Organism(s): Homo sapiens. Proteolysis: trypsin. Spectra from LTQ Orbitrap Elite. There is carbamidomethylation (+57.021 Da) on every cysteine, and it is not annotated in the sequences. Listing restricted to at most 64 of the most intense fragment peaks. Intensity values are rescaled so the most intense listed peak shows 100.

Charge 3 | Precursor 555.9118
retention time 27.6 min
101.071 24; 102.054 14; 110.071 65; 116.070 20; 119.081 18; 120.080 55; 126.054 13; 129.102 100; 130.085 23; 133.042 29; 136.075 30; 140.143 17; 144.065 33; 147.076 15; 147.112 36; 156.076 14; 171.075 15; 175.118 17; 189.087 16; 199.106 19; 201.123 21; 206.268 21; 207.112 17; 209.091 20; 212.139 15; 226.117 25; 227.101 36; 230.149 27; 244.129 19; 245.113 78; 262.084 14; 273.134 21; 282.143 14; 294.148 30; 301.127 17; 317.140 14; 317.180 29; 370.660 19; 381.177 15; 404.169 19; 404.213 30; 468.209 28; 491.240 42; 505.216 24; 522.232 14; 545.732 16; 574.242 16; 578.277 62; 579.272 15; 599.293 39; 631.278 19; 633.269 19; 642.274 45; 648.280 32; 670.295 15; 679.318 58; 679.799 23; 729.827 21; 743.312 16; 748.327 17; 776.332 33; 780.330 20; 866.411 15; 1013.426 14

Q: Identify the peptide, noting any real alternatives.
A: (+42.01)-TTCSRQFTSSSSM(+15.99)K
Chance of being right: 0.99

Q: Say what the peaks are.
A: Imm-Q = 101.071, a1 = 116.070, Imm-F = 120.080, y1-H2O = 129.102, y1-NH3 = 130.085, Imm-C(cam) = 133.042, b1 = 144.065, y1 = 147.112, b2-H2O = 227.101, y2-CH4SO = 230.149, b2 = 245.113, y2 = 294.148, y3-CH4SO = 317.180, y3 = 381.177, int CSR = 404.169, y4-CH4SO = 404.213, y4 = 468.209, y5-CH4SO = 491.240, int TCSR = 505.216, y6-CH4SO = 578.277, y10-NH3^2 = 579.272, y6 = 642.274, b5 = 648.280, y7-CH4SO = 679.318, y7 = 743.312, b6 = 776.332

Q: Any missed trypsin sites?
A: 1, C-terminal to R5.

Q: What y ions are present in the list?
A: y1, y2, y3, y4, y6 and y7.